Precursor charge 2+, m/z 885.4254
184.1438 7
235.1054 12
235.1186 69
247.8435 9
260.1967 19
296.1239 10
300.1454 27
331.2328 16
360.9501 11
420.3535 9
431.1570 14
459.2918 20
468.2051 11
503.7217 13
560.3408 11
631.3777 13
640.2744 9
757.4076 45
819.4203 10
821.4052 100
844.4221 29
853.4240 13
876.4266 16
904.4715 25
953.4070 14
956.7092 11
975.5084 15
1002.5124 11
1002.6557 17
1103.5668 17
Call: HPM[Oxidation]DAVQASADATGAALK [0.99]
Calculated mass: 1768.8414 Da; Taxon: Chlorobaculum tepidum; Precursor neutral mass: 1768.836 Da
Fragment ions: 260.1967 -> y2 +LK, 331.2328 -> y3 +A, 459.2918 -> y5 +GA, 560.3408 -> y6 +T, 631.3777 -> y7 +A, 904.4715 -> y10 +SAD, 975.5084 -> y11 +A, 1103.5668 -> y12 +Q, 235.1186 -> b2 +HP, 953.4070 -> b9, 468.2051 -> b9-H2O^2, 503.7217 -> b10-H2O^2, 853.4240 -> precursor-CH4SO^2, 876.4266 -> precursor-H2O^2, 431.1570 -> internal PM[Oxidation]DA

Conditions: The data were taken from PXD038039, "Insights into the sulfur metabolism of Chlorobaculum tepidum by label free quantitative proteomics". Organism of origin: Chlorobaculum tepidum TLS. Experimental condition: material: whole cell lysate; time: 20 hours post incubation. Proteolysis was carried out with trypsin. Tandem mass spectra were obtained by HCD.